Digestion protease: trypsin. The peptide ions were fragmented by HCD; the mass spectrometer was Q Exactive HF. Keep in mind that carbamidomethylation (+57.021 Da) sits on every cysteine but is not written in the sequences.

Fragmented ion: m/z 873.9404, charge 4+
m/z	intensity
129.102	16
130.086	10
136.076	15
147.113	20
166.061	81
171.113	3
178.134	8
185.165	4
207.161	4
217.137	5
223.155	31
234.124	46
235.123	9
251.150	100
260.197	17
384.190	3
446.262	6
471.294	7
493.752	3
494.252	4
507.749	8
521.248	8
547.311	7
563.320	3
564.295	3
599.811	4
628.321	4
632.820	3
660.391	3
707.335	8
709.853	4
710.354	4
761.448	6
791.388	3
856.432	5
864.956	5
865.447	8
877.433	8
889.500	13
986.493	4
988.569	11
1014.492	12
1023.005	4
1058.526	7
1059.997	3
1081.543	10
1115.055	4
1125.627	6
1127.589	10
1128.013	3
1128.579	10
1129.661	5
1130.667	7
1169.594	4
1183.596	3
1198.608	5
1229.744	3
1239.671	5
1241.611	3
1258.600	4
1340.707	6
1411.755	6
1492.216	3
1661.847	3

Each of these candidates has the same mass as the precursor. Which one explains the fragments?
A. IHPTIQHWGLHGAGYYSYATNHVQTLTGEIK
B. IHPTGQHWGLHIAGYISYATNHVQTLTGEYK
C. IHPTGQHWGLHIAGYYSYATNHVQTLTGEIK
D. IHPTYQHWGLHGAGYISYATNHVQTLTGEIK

Answer C: IHPTGQHWGLHIAGYYSYATNHVQTLTGEIK. Looking at matched b and y ions, we get 18 for A, 13 for B, 24 for C and 17 for D.

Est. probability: 99%
Assigned peaks: {"y1": 147.113, "y2": 260.197, "y4": 446.262, "y5": 547.311, "y6": 660.391, "y7": 761.448, "y8": 889.500, "y9": 988.569, "y10": 1125.627, "y10 2+": 563.320, "y11": 1239.671, "y12": 1340.707, "y13": 1411.755, "y15": 1661.847, "y18 2+": 1023.005, "y19 2+": 1058.526, "y20 2+": 1115.055, "y21 2+": 1183.596, "y29 3+": 1081.543, "b2": 251.150, "b9": 1014.492, "b9 2+": 507.749, "b10 2+": 564.295, "b11 2+": 632.820, "y1-H2O": 129.102, "y1-NH3": 130.086, "a2": 223.155, "a9": 986.493, "internal-GL": 171.113, "internal-PTGQ": 384.190, "internal-HWGL": 494.252, "internal-PTGQH": 521.248, "Y immonium": 136.076}